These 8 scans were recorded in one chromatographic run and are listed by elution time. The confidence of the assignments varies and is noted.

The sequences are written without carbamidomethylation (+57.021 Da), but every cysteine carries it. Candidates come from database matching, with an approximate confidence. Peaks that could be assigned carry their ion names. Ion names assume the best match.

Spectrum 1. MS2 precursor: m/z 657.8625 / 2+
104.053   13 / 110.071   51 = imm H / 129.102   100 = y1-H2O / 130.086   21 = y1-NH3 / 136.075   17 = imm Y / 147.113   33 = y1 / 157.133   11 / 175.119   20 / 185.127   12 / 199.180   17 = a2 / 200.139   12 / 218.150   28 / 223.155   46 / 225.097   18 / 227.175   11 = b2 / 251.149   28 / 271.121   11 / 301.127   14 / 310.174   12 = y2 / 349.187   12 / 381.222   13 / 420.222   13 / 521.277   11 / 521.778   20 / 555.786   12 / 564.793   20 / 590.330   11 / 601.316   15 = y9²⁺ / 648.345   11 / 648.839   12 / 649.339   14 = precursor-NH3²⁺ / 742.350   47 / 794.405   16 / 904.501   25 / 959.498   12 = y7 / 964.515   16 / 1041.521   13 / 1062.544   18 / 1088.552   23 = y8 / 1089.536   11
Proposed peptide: LLEERNHIYK
Confidence: 0.90
Likely co-fragmented peptide: IASHSQVAVAMAK (2+), giving 185.127 b2, 218.150 y2, 349.187 y3, 420.222 y4, 590.330 y6, 964.515 b10

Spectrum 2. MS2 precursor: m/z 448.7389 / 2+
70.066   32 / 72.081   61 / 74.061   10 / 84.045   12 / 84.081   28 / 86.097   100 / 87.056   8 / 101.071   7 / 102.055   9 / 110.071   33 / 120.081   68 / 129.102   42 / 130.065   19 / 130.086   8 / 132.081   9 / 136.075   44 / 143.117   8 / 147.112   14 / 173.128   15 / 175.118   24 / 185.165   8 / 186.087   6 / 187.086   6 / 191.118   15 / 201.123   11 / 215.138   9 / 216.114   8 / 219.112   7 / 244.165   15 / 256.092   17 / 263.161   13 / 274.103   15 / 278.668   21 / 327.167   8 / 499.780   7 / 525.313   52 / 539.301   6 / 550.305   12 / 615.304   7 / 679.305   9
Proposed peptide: no reliable match

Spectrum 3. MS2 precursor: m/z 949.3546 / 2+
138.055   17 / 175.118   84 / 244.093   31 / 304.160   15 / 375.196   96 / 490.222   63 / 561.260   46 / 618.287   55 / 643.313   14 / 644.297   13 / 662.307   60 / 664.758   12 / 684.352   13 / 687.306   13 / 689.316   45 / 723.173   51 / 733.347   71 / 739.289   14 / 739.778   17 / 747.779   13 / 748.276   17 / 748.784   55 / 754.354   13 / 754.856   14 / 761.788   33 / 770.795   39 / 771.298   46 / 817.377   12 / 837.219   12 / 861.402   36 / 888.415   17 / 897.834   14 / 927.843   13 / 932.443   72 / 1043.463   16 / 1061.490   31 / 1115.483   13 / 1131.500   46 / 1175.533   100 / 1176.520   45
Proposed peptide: none found

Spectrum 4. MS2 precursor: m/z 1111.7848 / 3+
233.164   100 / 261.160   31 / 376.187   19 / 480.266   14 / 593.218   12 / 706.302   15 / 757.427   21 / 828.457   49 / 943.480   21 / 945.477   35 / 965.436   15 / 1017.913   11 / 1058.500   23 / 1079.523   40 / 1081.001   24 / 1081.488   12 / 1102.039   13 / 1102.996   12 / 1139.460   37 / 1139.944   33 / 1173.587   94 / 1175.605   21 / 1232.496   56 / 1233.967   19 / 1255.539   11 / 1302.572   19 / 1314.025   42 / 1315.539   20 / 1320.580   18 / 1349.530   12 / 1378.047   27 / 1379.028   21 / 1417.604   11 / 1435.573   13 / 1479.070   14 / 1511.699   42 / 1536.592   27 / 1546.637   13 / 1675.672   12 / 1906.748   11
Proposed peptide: no confident match
Several fragments fit a peptide of similar m/z: FIDSDGAYGEGADETEEEDEDDDAPRKDEL (3+), giving 261.160 b2, 376.187 b3, 706.302 b7, 828.457 y7, 943.480 y8, 1302.572 y11, 1417.604 y12

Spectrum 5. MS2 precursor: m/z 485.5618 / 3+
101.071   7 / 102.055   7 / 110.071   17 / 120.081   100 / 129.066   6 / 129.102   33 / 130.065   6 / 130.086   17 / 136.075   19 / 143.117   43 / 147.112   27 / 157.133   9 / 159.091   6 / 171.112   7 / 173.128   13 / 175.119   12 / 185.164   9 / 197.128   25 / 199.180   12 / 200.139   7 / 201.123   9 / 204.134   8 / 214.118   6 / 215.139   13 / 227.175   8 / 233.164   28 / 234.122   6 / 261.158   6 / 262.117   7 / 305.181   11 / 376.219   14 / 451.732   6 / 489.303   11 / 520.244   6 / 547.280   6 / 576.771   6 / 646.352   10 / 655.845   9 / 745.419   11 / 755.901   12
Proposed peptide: no confident match

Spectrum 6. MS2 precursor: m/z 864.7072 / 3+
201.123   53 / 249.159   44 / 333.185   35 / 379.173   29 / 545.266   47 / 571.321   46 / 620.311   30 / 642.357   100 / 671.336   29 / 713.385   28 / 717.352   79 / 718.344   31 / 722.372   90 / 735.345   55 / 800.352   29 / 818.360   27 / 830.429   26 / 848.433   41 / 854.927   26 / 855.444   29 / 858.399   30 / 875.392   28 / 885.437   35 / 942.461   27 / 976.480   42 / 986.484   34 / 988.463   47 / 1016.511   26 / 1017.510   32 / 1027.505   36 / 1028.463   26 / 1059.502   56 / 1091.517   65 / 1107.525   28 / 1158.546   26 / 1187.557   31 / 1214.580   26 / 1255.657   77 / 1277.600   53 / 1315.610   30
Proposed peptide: unidentified
Several fragments fit a peptide of similar m/z: YTEHSTVGLAQQWDQLDQLGM(ox)R (3+), giving 379.173 y3, 735.345 y6, 848.433 y7, 875.392 b8, 1091.517 y9, 1277.600 y10

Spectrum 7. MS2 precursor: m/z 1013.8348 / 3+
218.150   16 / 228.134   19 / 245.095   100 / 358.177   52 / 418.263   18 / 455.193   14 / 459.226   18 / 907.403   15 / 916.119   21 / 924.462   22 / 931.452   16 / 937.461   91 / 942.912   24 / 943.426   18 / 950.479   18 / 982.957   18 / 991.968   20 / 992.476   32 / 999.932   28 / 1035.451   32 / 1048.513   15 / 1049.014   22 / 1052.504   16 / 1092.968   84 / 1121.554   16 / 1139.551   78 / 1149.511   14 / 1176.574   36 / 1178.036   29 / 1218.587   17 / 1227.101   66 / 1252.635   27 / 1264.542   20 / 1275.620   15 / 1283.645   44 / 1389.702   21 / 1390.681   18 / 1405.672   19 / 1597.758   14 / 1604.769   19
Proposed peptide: unassigned
Several fragments fit a peptide of similar m/z: LNPM(ox)ITAGQINTYSQHISQFCAQSLAK (3+), giving 218.150 y2, 228.134 b2, 418.263 y4, 924.462 y8, 1139.551 y10, 1252.635 y11, 1389.702 y12

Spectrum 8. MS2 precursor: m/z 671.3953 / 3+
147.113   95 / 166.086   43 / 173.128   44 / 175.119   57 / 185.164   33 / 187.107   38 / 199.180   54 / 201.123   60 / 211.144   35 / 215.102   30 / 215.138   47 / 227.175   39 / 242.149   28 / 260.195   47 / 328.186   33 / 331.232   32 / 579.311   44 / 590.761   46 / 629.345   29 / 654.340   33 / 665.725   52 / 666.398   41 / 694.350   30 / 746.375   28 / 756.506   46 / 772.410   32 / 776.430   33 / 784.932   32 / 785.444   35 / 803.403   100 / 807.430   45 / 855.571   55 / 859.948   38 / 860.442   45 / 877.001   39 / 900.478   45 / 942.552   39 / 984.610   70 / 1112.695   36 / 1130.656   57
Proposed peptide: no reliable match

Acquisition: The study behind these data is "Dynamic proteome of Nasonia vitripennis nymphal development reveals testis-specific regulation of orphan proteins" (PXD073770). The analysed material came from Nasonia vitripennis. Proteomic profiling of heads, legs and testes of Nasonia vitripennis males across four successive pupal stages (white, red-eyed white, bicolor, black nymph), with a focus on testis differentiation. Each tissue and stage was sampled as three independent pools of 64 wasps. Digestion enzyme: trypsin. The mass spectrometer used for acquisition was Q Exactive HF.